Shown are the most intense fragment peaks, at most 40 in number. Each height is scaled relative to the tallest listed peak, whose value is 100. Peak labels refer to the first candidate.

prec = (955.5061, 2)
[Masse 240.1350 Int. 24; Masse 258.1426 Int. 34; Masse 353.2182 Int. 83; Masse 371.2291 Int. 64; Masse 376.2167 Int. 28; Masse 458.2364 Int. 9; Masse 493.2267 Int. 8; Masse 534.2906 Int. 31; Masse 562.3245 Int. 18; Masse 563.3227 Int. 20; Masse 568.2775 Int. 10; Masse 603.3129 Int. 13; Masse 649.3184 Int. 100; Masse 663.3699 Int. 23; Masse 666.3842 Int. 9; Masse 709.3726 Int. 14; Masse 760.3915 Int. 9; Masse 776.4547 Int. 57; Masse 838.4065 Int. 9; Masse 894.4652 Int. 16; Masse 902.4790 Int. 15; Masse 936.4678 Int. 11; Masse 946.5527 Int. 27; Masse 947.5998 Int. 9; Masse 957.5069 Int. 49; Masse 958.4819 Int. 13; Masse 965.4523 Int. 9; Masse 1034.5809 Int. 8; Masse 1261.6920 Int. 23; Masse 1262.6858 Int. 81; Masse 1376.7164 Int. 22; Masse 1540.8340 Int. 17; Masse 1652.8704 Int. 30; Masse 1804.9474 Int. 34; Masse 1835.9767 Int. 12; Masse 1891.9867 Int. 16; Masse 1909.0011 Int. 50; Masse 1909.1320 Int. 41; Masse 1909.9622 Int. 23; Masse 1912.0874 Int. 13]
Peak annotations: 649.3184 b5, 353.2182 b3-H2O, 371.2291 b3, 776.4547 y7, 258.1426 b2, 534.2906 b4, 1652.8704 y15, 376.2167 y3, 946.5527 y9, 240.1350 b2-H2O, 1261.6920 y12, 663.3699 y6, 1376.7164 y13, 562.3245 y5, 493.2267 int(TLYD)
Top hit: [+57.0215]-VTLYDPMSGILTSVQTK (prob. 0.75)

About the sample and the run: Taxon: Mus musculus. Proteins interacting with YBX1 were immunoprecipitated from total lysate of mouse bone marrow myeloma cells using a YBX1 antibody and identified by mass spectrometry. Recorded for this sample: material: bone marrow myeloma cells; treatment: immunoprecipitation with anti-YBX1 antibody; extract: YBX1 immunoprecipitate, in-gel trypsin digest. Digestion was done with trypsin. The instrument was Q Exactive HF, and the fragmentation method was CID.